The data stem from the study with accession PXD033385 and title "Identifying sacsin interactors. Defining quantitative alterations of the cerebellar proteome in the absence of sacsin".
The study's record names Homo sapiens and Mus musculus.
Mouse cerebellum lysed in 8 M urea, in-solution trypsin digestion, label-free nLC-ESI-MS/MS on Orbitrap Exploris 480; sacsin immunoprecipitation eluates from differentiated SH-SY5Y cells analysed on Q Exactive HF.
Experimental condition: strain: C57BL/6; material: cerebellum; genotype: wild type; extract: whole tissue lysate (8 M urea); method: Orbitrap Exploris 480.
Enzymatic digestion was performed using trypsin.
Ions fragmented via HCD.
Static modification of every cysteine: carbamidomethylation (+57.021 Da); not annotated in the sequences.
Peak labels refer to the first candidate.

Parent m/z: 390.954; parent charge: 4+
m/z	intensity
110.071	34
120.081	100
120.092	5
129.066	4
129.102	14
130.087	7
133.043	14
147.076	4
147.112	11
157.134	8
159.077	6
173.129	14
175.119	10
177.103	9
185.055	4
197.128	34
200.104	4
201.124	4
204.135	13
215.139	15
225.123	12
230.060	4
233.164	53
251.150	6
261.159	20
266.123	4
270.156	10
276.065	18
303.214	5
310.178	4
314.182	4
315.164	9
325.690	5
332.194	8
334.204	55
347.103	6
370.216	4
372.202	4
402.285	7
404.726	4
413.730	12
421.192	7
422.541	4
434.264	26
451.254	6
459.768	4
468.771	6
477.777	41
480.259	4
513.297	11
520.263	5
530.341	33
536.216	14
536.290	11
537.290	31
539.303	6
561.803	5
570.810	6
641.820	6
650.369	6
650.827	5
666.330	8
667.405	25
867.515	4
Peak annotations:
m/z 147.112: y(1) +K
m/z 303.214: y(2) +R
m/z 402.285: y(3) +V
m/z 530.341: y(4) +Q
m/z 667.405: y(5) +H
m/z 334.204: y(5) 2+
m/z 867.515: y(7) +SL
m/z 434.264: y(7) 2+
m/z 477.777: y(8) 2+ +S
m/z 513.297: y(9) 2+ +A
m/z 570.810: y(10) 2+ +D
m/z 650.827: y(11) 2+ +C
m/z 261.159: b(2) +FI
m/z 421.192: b(3) +C
m/z 536.216: b(4) +D
m/z 129.102: y(1)-H2O
m/z 130.087: y(1)-NH3
m/z 650.369: y(5)-NH3
m/z 325.690: y(5)-NH3 2+
m/z 468.771: y(8)-H2O 2+
m/z 561.803: y(10)-H2O 2+
m/z 641.820: y(11)-H2O 2+
m/z 233.164: a(2)
m/z 159.077: internal AS
m/z 173.129: internal SL-CO
m/z 201.124: internal SL
m/z 251.150: internal LH
m/z 266.123: internal HQ
m/z 276.065: internal CD
m/z 347.103: internal CDA
m/z 110.071: Imm-H
m/z 120.081: Imm-F
m/z 133.043: Imm-C(cam)
Possible peptides:
1. FICDASSLHQVRK - very high, 99%
Mods: only the fixed ones; Formula: C67H109N21O20S; Calculated mass: 1559.7878 Da; Bonds covered: 10 of 12; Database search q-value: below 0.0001; Observed mass: 1559.787 Da